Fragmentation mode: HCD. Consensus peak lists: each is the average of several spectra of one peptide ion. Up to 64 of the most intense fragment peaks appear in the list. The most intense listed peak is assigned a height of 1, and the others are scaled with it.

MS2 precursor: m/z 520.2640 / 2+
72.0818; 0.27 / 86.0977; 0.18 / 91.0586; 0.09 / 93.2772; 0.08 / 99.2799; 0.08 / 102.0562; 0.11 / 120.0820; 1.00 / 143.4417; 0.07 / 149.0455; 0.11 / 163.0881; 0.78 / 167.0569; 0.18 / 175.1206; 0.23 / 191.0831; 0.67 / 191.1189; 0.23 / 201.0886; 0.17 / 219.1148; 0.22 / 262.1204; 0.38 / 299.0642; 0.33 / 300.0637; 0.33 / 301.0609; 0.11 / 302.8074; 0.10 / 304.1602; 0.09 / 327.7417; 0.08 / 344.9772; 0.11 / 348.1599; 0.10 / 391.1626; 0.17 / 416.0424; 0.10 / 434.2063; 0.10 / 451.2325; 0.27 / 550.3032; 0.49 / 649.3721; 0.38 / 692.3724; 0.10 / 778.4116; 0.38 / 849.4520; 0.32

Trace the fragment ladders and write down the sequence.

The neutral mass calculated from the precursor m/z 520.2640 and charge 2+ is 1038.513 Da.

y series | from C-terminus | start H2O + H+ (19.018):
y1 175.1206: +156.1028 = R
y2 304.1602: +129.0396 = E
y3 451.2325: +147.0723 = F
y4 550.3032: +99.0707 = V
y5 649.3721: +99.0689 = V
y6 778.4116: +129.0395 = E
y7 849.4520: +71.0404 = A
What is left from the last y ion to MH+: 190.07 = F with the terminal +43.01

b ions in order from the N-terminus, measured from a proton (1.007):
b1 191.0831: +190.0758 = F with the terminal +43.01
b2 262.1204: +71.0373 = A
b3 391.1626: +129.0422 = E

With a calculated mass of 1038.513 Da, (+43.01)-FAEVVFER is the matched peptide.

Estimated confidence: 99%
Fragment assignments:
* 175.1206 = y1
* 304.1602 = y2
* 451.2325 = y3
* 550.3032 = y4
* 649.3721 = y5
* 778.4116 = y6
* 849.4520 = y7
* 191.0831 = b1
* 262.1204 = b2
* 391.1626 = b3
* 434.2063 = y3-NH3
* 163.0881 = a1
* 201.0886 = int(AE)
* 72.0818 = immonium V
* 102.0562 = immonium E
* 120.0820 = immonium F